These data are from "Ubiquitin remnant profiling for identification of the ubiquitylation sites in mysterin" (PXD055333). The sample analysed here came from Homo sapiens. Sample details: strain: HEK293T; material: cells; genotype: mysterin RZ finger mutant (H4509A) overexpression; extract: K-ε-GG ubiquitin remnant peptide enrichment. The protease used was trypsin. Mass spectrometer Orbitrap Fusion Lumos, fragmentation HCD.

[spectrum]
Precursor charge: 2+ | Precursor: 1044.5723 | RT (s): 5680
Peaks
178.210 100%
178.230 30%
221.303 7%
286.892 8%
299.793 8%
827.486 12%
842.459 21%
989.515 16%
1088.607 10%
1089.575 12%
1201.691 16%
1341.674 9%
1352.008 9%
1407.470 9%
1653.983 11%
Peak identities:
mz,ion
842.46,y7
1201.69,y10
989.52,y8
827.49,y13^2+
1653.98,y13
1088.61,y9
Call: SFEAPIK(gg)LVFPQDLLEK (strong)
Modifications: a diglycine remnant of ubiquitin on K7
Precursor error: -0.1 ppm
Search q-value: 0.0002
Organism: Homo sapiens
Precursor neutral mass: 2087.130 Da
Residues whose order the peaks leave open: S1-A4, P5-K7, P11-K17